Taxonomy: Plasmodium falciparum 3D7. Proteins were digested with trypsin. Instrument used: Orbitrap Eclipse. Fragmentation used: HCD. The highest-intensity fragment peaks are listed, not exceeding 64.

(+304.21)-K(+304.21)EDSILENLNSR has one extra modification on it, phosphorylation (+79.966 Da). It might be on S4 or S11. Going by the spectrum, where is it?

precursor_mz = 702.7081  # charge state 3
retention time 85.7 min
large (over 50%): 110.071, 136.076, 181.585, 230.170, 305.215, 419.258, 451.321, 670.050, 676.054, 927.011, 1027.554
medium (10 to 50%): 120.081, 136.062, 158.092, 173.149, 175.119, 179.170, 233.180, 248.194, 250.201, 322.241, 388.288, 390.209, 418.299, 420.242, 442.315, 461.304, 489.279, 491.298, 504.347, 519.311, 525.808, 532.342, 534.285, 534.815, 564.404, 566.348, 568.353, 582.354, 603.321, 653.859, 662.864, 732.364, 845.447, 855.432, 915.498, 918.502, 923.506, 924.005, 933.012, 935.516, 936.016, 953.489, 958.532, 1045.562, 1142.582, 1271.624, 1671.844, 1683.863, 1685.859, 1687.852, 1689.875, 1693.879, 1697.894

Modified at S4: (+304.21)-K(+304.21)EDS(+79.97)ILENLNSR. The assignment to S4 agrees with y5 at 603.321, y6 at 732.364 and y8 at 958.532, while the assignment to S11 does not.

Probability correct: 0.99
Peak annotations: 158.092 y1-NH3 | 175.119 y1 | 305.215 cleaved tag | 489.279 y4 | 491.298 b3++ | 525.808 b4-H3PO4++ | 582.354 b5-H3PO4++ | 603.321 y5 | 670.050 precursor-H3PO4+++ | 732.364 y6 | 845.447 y7 | 958.532 y8 | 1027.554 y9-H3PO4 | 1142.582 y10-H3PO4 | 1271.624 y11-H3PO4